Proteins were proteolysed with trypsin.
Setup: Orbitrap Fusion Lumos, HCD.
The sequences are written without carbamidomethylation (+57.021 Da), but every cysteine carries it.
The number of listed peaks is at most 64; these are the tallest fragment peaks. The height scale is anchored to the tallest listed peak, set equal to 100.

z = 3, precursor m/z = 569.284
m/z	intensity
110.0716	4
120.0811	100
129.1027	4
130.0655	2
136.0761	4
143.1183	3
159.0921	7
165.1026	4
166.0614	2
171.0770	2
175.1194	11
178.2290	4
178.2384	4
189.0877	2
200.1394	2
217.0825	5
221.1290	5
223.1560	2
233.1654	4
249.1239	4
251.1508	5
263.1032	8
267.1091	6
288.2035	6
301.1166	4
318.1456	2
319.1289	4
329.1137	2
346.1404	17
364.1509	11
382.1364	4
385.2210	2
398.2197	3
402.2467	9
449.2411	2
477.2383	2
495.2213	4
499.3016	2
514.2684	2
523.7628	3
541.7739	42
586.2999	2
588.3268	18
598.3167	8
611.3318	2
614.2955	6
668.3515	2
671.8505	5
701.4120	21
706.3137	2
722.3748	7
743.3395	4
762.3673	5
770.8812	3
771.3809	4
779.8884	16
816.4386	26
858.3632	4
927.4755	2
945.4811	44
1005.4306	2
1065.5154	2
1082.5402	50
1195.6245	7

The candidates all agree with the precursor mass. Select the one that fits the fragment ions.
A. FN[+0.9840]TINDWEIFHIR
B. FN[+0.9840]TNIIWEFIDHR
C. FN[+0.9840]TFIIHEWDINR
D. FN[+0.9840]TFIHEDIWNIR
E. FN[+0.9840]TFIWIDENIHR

D
Matches (b and y ions) = 9 for A, 6 for B, 11 for C, 17 for D and 11 for E.

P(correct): 99%
Assigned peaks: 175.1194: y1, 288.2035: y2, 402.2467: y3, 588.3268: y4, 701.4120: y5, 816.4386: y6, 945.4811: y7, 1082.5402: y8, 541.7739: y8++, 1195.6245: y9, 598.3167: y9++, 671.8505: y10++, 722.3748: y11++, 779.8884: y12++, 263.1032: b2, 364.1509: b3, 1005.4306: b8, 385.2210: y3-NH3, 927.4755: y7-H2O, 1065.5154: y8-NH3, 770.8812: y12-H2O++, 771.3809: y12-NH3++, 346.1404: b3-H2O, 189.0877: N[+0.9840]T-CO internal, 217.0825: N[+0.9840]T internal, 221.1290: TF-CO internal, 223.1560: IH-CO internal, 249.1239: TF internal, 251.1508: IH internal, 267.1091: HE internal, 382.1364: HED internal, 398.2197: FIH internal, 477.2383: N[+0.9840]TFI internal, 495.2213: IHED internal, 110.0716: immonium H, 120.0811: immonium F, 159.0921: immonium W